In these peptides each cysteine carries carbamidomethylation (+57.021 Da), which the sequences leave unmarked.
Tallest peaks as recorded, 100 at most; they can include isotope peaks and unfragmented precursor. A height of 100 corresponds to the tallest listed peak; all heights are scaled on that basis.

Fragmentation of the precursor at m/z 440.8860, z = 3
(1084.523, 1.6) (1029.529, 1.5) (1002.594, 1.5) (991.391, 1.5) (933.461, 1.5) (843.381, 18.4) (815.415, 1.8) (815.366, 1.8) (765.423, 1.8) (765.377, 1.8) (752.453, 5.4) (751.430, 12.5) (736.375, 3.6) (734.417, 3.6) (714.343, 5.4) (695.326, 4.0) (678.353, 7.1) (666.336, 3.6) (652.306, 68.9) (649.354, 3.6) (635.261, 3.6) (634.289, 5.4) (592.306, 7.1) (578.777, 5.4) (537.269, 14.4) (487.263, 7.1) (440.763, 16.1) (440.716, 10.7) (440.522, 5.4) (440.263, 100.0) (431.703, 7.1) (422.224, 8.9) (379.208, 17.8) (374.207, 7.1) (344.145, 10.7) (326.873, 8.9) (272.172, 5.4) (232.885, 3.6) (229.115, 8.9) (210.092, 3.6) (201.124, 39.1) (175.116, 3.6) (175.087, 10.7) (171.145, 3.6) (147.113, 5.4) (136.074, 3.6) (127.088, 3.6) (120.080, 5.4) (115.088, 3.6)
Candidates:
1) FTHAQSGNVGFR | 98%
Modified residues: none
Molecular formula: C58H85N19O17
Bond coverage: 6 of 11
Residues whose order the peaks leave open: F1-A4, G7-N8, G10-F11
Fragment assignments: 175.116 is y1, 379.208 is y3, 649.354 is y6, 736.375 is y7, 229.115 is b4²⁺, 843.381 is b8, 578.777 is y11-NH3²⁺, 120.080 is immonium F

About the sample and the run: The sample: organism: Schwanniomyces etchellsii; strain: CECT 11406; material: yeast cells. Digest: trypsin. Acquired on TripleTOF 6600+.